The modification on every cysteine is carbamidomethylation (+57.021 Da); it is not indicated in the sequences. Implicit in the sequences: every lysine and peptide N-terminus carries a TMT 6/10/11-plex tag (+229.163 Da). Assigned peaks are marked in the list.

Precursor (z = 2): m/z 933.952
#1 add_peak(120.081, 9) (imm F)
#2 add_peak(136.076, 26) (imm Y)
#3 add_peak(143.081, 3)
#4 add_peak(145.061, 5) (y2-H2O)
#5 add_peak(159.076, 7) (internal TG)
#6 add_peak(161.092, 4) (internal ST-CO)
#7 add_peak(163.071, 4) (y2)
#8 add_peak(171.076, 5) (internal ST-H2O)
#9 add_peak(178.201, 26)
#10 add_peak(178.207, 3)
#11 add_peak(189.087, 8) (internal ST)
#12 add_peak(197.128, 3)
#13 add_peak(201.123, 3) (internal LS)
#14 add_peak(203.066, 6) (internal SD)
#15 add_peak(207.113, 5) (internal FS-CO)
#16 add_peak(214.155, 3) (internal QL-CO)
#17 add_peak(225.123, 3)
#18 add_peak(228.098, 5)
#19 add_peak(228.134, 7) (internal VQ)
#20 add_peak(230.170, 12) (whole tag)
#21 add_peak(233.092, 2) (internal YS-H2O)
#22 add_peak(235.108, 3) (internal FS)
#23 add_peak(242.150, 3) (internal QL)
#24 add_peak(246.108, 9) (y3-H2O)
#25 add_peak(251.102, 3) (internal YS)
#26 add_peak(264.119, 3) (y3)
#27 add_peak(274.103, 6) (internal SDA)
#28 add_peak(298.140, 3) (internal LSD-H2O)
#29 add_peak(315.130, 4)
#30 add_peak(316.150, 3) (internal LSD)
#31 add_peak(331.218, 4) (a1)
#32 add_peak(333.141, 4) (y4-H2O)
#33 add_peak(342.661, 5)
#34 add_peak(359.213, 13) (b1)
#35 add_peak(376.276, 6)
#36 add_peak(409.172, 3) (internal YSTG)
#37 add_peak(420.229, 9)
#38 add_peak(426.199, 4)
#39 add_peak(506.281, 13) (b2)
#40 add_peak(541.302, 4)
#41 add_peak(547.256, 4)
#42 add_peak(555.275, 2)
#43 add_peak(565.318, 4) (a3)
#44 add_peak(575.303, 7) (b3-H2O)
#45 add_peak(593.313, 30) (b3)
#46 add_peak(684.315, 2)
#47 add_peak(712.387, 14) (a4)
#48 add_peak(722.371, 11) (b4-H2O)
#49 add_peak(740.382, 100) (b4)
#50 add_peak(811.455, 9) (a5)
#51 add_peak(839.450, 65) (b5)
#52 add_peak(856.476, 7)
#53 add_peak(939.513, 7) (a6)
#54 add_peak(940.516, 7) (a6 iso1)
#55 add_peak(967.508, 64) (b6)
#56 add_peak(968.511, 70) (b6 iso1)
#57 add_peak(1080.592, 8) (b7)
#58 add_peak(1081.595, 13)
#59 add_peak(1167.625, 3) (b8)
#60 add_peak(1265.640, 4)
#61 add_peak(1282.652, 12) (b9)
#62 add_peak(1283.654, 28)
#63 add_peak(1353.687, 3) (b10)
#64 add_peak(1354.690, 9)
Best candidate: EFSFVQLSDAYSTGS - confident
PTMs: only the fixed ones; Explained intensity: 80%; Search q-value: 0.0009; Taxon: Mus musculus; Order not shown by the fragments: Y11-S12, G14-S15

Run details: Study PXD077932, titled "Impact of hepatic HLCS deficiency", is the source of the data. The specimen is from Mus musculus. Recorded for this sample: run type: fraction series; material: liver; genotype: Hlcs floxed; time: 24 h fasted; tmt mix: eGFP-injected control and iCre-injected Hlcs liver knockout; fraction: 3. enzyme=trypsin. The fragmentation method was HCD, and the measurements were made on Orbitrap Fusion Lumos.